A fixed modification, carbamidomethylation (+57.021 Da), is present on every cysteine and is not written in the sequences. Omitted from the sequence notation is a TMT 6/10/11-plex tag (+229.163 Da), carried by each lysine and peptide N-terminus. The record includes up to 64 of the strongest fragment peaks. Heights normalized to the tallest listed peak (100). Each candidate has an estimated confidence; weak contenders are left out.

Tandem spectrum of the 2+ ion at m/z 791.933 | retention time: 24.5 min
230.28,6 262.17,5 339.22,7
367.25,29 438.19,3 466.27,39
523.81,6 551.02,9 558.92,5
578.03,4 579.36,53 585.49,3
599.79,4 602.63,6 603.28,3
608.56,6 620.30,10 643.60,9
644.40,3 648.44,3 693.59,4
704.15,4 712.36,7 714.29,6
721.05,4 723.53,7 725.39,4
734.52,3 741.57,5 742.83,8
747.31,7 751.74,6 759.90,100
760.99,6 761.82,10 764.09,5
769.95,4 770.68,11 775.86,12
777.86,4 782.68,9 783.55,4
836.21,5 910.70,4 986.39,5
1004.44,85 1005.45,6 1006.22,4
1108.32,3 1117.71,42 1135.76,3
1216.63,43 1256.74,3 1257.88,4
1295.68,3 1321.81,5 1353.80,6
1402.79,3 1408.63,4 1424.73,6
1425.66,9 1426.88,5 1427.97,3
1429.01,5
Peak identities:
ion	m/z
y5	620.30
y9	1004.44
y10	1117.71
y11	1216.63
b1	367.25
b2	466.27
b3	579.36
b5	747.31
b9	1135.76
b10	1295.68
b11	1408.63
y5-17	603.28
y9-18	986.39
a1	339.22
a2	438.19
a4	648.44
precursor-18^2	782.68
y9 13C	1005.45
Sequences that fit:
* HVLPASETACLR (high, 99%)
Monoisotopic mass: 1581.8500 Da
Intensity explained: 51%
Bond coverage: 8 of 11
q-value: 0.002
Source protein: Protein canopy homolog 4 (Cnpy4, Q8BQ47)
Protein's organism: Mus musculus

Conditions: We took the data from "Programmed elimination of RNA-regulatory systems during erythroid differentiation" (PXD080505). The study's record names Homo sapiens and Mus musculus. Recorded for this sample: material: sorted blood reticulocytes; method: TMT multiplexed, SPS-MS3 with FAIMS; fraction: BPRP fraction 03. Protein digestion was performed with trypsin. Fragmentation type: CID. Expect fragment mass errors of up to 0.5 m/z.